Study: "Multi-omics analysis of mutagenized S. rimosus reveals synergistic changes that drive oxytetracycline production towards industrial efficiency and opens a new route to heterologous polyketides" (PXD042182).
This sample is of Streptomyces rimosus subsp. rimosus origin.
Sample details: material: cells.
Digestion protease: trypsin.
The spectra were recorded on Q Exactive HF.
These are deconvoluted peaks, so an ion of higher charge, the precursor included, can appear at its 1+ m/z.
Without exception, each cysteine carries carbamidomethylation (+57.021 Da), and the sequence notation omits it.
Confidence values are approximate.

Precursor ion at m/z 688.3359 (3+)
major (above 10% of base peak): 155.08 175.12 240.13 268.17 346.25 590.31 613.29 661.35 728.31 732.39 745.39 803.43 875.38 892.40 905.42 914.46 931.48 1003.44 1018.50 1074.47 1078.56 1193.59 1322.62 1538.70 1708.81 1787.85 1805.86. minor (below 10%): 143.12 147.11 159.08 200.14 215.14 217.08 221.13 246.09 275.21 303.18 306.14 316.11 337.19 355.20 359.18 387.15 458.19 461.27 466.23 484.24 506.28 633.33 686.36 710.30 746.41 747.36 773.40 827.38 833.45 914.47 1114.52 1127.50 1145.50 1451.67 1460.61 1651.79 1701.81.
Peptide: ASVPGLSEEDFQAAAEDAKK (prob. 0.99)
Modified residues: none | Precursor mass error: +0.2 ppm | Share of listed intensity explained: 65% | Bonds covered: 18 of 19 | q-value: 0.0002 | From protein: Peroxiredoxin OsmC (osmC, A0ABY3Z6D7) | Location: 102-121 | Observed mass: 2061.986 Da
Assignments: 147.11 (y1 +K); 275.21 (y2 +K); 346.25 (y3 +A); 461.27 (y4 +D); 590.31 (y5 +E); 661.35 (y6 +A); 732.39 (y7 +A); 803.43 (y8 +A); 931.48 (y9 +Q); 1078.56 (y10 +F); 1193.59 (y11 +D); 1322.62 (y12 +E); 1451.67 (y13 +E); 1538.70 (y14 +S); 1651.79 (y15 +L); 1708.81 (y16 +G); 1805.86 (y17 +P); 159.08 (b2 +AS); 355.20 (b4 +VP); 914.46 (y9-NH3); 1787.85 (y17-H2O); 240.13 (b3-H2O); 337.19 (b4-H2O); 155.08 (internal PG); 200.14 (internal AK); 217.08 (internal SE); 268.17 (internal PGL); 316.11 (internal AED); 387.15 (internal AAED); 484.24 (internal PGLSE); 613.29 (internal PGLSEE)